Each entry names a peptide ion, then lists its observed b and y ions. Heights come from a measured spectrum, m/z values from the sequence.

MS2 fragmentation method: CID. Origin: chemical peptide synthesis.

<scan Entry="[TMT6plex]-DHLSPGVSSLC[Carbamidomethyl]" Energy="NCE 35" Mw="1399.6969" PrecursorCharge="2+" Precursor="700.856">
<mz>292.133 345.197 379.165 390.216 418.727 466.197 468.261 482.256 511.777 528.761 555.293 565.265 595.340 611.835 622.286 682.372 719.339 779.425 806.371 836.446 919.455 935.515 1022.547 1056.514 1109.579 1222.663</mz>
<RelativeIntensity>10.00 34.01 3.00 2.00 5.00 10.00 12.00 13.00 10.00 8.00 23.00 5.00 32.01 20.00 17.00 100.00 58.01 9.00 32.01 27.00 7.00 39.99 10.00 6.00 7.00 6.00</RelativeIntensity>
<ion>"y(2)" "b(1)" "y(3)" "b(5)++" "b(6)++" "y(4)" "b(7)++" "b(2)" "b(8)++" "y(10)++" "b(9)++" "y(5)" "b(3)" "b(10)++" "y(6)" "b(4)" "y(7)" "b(5)" "y(8)" "b(6)" "y(9)" "b(7)" "b(8)" "y(10)" "b(9)" "b(10)"</ion>
</scan>

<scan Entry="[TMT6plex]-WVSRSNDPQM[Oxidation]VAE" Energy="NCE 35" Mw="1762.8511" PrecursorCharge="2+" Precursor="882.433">
<mz>416.250 465.201 515.318 537.780 586.307 650.336 674.812 690.313 723.854 758.451 773.388 805.340 808.906 845.483 959.526 1074.553 1249.548 1299.664 1348.616</mz>
<RelativeIntensity>3.00 1.00 4.00 17.00 1.00 4.00 1.00 28.00 13.00 2.00 20.00 2.00 18.99 2.00 2.00 100.00 2.00 2.00 2.00</RelativeIntensity>
<ion>"b(1)" "y(4)" "b(2)" "b(7)++" "b(8)++" "b(9)++" "y(12)++" "y(6)" "b(10)++" "b(4)" "b(11)++" "y(7)" "b(12)++" "b(5)" "b(6)" "b(7)" "y(11)" "b(9)" "y(12)"</ion>
</scan>

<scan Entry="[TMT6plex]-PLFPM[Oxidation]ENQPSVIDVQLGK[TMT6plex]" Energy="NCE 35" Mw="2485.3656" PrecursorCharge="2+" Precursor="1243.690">
<mz>433.297 440.307 546.381 587.375 674.440 773.508 888.535 960.506 1001.619 1074.549 1100.688 1187.720 1202.608 1284.772 1412.831 1485.761 1526.874 1598.845 1655.917 1713.872 1812.940 1900.005</mz>
<RelativeIntensity>16.66 33.33 16.66 94.43 22.22 72.22 33.33 11.11 33.33 11.11 5.55 5.55 61.13 100.00 11.11 11.11 22.22 11.11 5.55 22.22 5.55 44.43</RelativeIntensity>
<ion>"y(2)" "b(2)" "y(3)" "b(3)" "y(4)" "y(5)" "y(6)" "b(6)" "y(7)" "b(7)" "y(8)" "y(9)" "b(8)" "y(10)" "y(11)" "b(11)" "y(12)" "b(12)" "y(13)" "b(13)" "b(14)" "y(15)"</ion>
</scan>

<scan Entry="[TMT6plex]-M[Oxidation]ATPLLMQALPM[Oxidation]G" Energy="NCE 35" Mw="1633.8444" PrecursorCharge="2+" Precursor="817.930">
<mz>320.127 433.212 448.243 504.249 549.290 632.307 646.343 759.427 763.348 872.511 876.432 1003.552 1086.569 1131.610 1202.647 1315.732</mz>
<RelativeIntensity>54.98 5.00 1.00 2.00 5.00 8.00 1.00 6.00 6.00 6.00 3.00 8.00 4.00 4.00 7.00 100.00</RelativeIntensity>
<ion>"y(3)" "y(4)" "b(2)" "y(5)" "b(3)" "y(6)" "b(4)" "b(5)" "y(7)" "b(6)" "y(8)" "b(7)" "y(10)" "b(8)" "b(9)" "b(10)"</ion>
</scan>

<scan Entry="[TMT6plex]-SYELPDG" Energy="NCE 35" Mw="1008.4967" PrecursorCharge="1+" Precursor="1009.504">
<mz>317.202 480.266 609.308 722.392 819.445 934.472</mz>
<RelativeIntensity>3.00 9.00 96.00 100.00 3.00 56.01</RelativeIntensity>
<ion>"b(1)" "b(2)" "b(3)" "b(4)" "b(5)" "b(6)"</ion>
</scan>

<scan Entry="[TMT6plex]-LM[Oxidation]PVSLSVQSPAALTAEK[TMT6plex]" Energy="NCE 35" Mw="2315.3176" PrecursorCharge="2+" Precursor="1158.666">
<mz>376.276 490.290 505.318 576.355 622.856 677.403 686.411 773.443 790.487 815.964 861.524 886.527 914.025 973.559 1029.614 1072.627 1116.646 1200.686 1244.705 1287.718 1343.773 1430.805 1526.845 1543.889 1630.921 1639.929 1827.042 1941.056</mz>
<RelativeIntensity>37.50 25.00 12.50 25.00 25.00 37.50 25.00 12.50 25.00 12.50 25.00 25.00 25.00 37.50 100.00 37.50 100.00 37.50 62.50 37.50 37.50 75.00 12.50 25.00 50.00 12.50 62.50 25.00</RelativeIntensity>
<ion>"y(1)" "b(2)" "y(2)" "y(3)" "y(10)++" "y(4)" "b(4)" "b(5)" "y(5)" "y(14)++" "y(6)" "b(6)" "y(16)++" "b(7)" "y(8)" "b(8)" "y(9)" "b(9)" "y(10)" "b(10)" "y(11)" "y(12)" "b(13)" "y(13)" "y(14)" "b(14)" "y(16)" "b(17)"</ion>
</scan>